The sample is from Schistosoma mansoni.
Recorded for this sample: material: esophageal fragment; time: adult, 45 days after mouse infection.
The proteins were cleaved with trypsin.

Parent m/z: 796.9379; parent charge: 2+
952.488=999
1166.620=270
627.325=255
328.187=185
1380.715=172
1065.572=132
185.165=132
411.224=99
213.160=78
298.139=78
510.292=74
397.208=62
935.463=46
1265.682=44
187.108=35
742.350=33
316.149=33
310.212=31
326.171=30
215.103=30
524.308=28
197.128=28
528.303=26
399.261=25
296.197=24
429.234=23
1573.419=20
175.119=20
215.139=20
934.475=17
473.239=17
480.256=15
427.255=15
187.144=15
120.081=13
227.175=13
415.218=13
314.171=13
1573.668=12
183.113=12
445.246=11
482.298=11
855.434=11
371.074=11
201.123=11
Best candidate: IVDVTIPLDFFTGR
Match confidence: 99%
Alternatives: -
Modifications: none
Molecular formula: C75H117N17O21
Monoisotopic mass: 1591.8610 Da
Mass error: +0.2 ppm
Matched intensity: 90%
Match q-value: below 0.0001
Measured neutral mass: 1591.861 Da
Residues the ladder does not order: I1-V2, F11-G13
Fragment ions: {"immonium F": 120.081, "y1+": 175.119, "internal-VT-H2O": 183.113, "a2+": 185.165, "internal-VD-CO": 187.108, "internal-TI-CO": 187.144, "internal-TI-H2O": 197.128, "internal-VT": 201.123, "b2+": 213.160, "internal-VD": 215.103, "internal-TI": 215.139, "internal-DVT-H2O": 298.139, "internal-VDV": 314.171, "internal-DVT": 316.149, "internal-PLD": 326.171, "b3+": 328.187, "a4+": 399.261, "internal-VDVT": 415.218, "b4+": 427.255, "internal-DVTI": 429.234, "internal-PLDF": 473.239, "y4+": 480.256, "b5-H2O+": 510.292, "b5+": 528.303, "y5+": 627.325, "y6+": 742.350, "y7+": 855.434, "y8-H2O+": 934.475, "y8-NH3+": 935.463, "y8+": 952.488, "y9+": 1065.572, "y10+": 1166.620, "y11+": 1265.682, "y12+": 1380.715}